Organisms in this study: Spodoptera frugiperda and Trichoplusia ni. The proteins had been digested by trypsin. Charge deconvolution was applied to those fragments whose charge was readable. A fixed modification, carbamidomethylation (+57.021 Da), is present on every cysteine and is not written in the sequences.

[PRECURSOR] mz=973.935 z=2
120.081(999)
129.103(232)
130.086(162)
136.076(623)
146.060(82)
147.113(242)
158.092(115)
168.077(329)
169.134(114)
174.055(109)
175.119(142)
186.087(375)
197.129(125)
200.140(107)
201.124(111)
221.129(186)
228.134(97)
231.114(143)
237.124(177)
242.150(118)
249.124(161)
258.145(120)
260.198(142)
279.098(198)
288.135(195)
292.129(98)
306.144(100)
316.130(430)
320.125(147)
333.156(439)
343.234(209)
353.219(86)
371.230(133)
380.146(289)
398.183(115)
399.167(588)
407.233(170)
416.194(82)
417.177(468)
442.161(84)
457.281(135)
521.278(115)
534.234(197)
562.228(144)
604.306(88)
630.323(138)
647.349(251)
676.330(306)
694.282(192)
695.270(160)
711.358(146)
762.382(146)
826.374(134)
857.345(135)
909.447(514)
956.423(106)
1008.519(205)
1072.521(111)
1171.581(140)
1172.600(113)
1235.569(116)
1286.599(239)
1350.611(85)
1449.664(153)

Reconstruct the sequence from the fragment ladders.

The neutral mass of the precursor (m/z 973.935, 2+) is 1945.855 Da.

y ions in order from the C-terminus, measured from water plus a proton (19.018):
y1 147.113: +128.095 = K
y2 260.198: +113.085 = L/I
y3 407.233: +147.035 = M(+15.99)
y4 521.278: +114.045 = N
y5 711.358: +190.080 = W(+3.99)
y6 826.374: +115.016 = D
y8 1072.521: +246.147 = possibly F + V (order not shown)
y9 1235.569: +163.048 = Y
y10 1350.611: +115.042 = D
Final y -> MH+: 596.25 = unidentified residues

The b ions, taken from the N-terminus, build up from a proton (1.007):
b2 186.087: +185.080 = possibly A + N, or G + Q (order not shown)
b3 333.156: +147.069 = F

Given the precursor mass, the b ion at 333.156 and the y ion at 1350.611 break bonds that are 264.10 apart: possibly T + Y (order not shown)

The steps fix <185.080>F<264.10>DY<246.147>DW[Trp->Kynurenin]NM[Oxidation]LK, where a mass stands for residues that they leave open. L = Leu or Ile.

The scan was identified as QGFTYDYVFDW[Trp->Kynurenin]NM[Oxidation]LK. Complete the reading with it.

The gap of 185.080 is QG, calculated 185.080.
The gap of 264.10 is TY, calculated 264.111.
The gap of 246.147 is VF, calculated 246.137.
Total: 1945.856 Da calculated, 1945.855 Da from the precursor.

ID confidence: highly likely, 90%
Peak labels: y1 = 147.113, y2 = 260.198, y3 = 407.233, y4 = 521.278, y5 = 711.358, y6 = 826.374, y8 = 1072.521, y9 = 1235.569, y10 = 1350.611, b2 = 186.087, b3 = 333.156, y1-H2O = 129.103, y1-NH3 = 130.086, y3-CH4SO = 343.234, y4-CH4SO = 457.281, y5-CH4SO = 647.349, y6-CH4SO = 762.382, y7-CH4SO = 909.447, y8-CH4SO = 1008.519, y9-CH4SO = 1171.581, y10-CH4SO = 1286.599, y11-CH4SO = 1449.664, b2-H2O = 168.077, b3-NH3 = 316.130, b4-H2O = 416.194, b4-NH3 = 417.177, b6-H2O = 694.282, b6-NH3 = 695.270, b7-H2O = 857.345, b8-H2O = 956.423, a2 = 158.092, int. FT-CO = 221.129, int. FT-H2O = 231.114, int. FT = 249.124, int. YD = 279.098, int. GFT-H2O = 288.135, int. GFT = 306.144, int. TYD = 380.146, int. YDY = 442.161, F immonium = 120.081, Y immonium = 136.076